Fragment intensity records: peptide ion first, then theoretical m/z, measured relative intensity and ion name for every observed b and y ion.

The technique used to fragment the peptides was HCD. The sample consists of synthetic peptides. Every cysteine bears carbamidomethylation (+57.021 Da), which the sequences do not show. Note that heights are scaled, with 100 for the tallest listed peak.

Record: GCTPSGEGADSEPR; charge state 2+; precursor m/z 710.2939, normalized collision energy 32
	175.119; 2 (y1)
	218.059; 27 (b2)
	272.172; 42 (y2)
	319.107; 11 (b3)
	401.214; 3 (y3)
	416.160; 1 (b4)
	459.202; 1 (y9(2+))
	488.246; 24 (y4)
	502.718; 1 (y10(2+))
	503.192; 1 (b5)
	551.244; 89 (y11(2+))
	601.768; 28 (y12(2+))
	603.273; 12 (y5)
	674.310; 6 (y6)
	689.256; 1 (b7)
	731.332; 43 (y7)
	860.374; 9 (y8)
	917.396; 28 (y9)
	1004.428; 30 (y10)
	1101.481; 100 (y11)
	1148.416; 1 (b12)
	1202.528; 13 (y12)

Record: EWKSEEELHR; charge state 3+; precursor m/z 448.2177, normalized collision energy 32
	156.593; 19 (y2(2+))
	175.119; 64 (y1)
	213.135; 23 (y3(2+))
	277.656; 3 (y4(2+))
	312.178; 100 (y2)
	316.129; 2 (b2)
	342.177; 5 (y5(2+))
	406.698; 3 (y6(2+))
	425.262; 75 (y3)
	444.224; 2 (b3)
	450.215; 23 (y7(2+))
	514.262; 33 (y8(2+))
	531.256; 2 (b4)
	554.305; 49 (y4)
	607.302; 2 (y9(2+))
	660.299; 1 (b5)
	683.347; 30 (y5)
	789.341; 1 (b6)
	812.390; 10 (y6)
	899.422; 29 (y7)
	918.384; 1 (b7)

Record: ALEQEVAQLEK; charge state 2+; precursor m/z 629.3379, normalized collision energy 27
	147.113; 19 (y1)
	185.128; 89 (b2)
	276.155; 20 (y2)
	294.671; 1 (y5(2+))
	314.171; 25 (b3)
	344.205; 1 (y6(2+))
	389.239; 30 (y3)
	408.727; 1 (y7(2+))
	442.230; 13 (b4)
	472.756; 11 (y8(2+))
	517.298; 32 (y4)
	537.277; 18 (y9(2+))
	571.272; 18 (b5)
	588.335; 100 (y5)
	593.819; 9 (y10(2+))
	670.341; 12 (b6)
	687.404; 64 (y6)
	741.378; 5 (b7)
	816.446; 74 (y7)
	869.436; 4 (b8)
	944.505; 67 (y8)
	982.520; 3 (b9)
	1073.547; 67 (y9)
	1111.563; 2 (b10)
	1186.631; 1 (y10)

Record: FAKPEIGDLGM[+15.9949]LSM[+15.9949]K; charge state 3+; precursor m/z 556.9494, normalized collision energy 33
	147.113; 39 (y1)
	219.113; 18 (b2)
	294.148; 20 (y2)
	321.153; 8 (y5(2+))
	347.208; 6 (b3)
	349.664; 10 (y6(2+))
	381.180; 45 (y3)
	406.206; 19 (y7(2+))
	429.721; 28 (b8(2+))
	463.720; 5 (y8(2+))
	494.264; 44 (y4)
	514.774; 6 (b10(2+))
	548.772; 5 (y10(2+))
	573.303; 45 (b5)
	641.300; 26 (y5)
	661.820; 11 (y12(2+))
	686.387; 16 (b6)
	698.321; 100 (y6)
	725.868; 5 (y13(2+))
	743.409; 10 (b7)
	761.386; 6 (y14(2+))
	811.405; 14 (y7)
	858.436; 91 (b8)
	926.432; 9 (y8)
	983.454; 8 (y9)
	1028.541; 11 (b10)